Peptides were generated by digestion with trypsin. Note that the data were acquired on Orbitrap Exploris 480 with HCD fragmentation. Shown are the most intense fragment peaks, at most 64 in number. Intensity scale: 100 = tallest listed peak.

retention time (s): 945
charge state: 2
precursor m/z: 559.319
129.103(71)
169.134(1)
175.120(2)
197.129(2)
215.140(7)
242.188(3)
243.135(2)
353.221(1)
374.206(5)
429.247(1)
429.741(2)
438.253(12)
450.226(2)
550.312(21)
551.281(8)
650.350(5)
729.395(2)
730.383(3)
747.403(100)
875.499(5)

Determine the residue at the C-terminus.
Arginine, R.

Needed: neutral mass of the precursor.
Result 1116.623 Da; calc: (m/z − 1.00728) × 2.

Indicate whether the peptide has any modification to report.
No, none to report.

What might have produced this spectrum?
ELKPVTSSTR
Match probability: 99%

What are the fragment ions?
y1: 175.12
y5: 551.28
y6: 650.35
y7: 747.40
y7^2: 374.21
y8: 875.50
y8^2: 438.25
b2: 243.14
y7-18: 729.40
y7-17: 730.38
y8-18^2: 429.25
y8-17^2: 429.74
b3-18: 353.22
a2: 215.14
prec-18^2: 550.31
internal PV-28: 169.13
internal PV: 197.13
internal LK: 242.19

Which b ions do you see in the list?
b2.

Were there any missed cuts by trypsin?
None.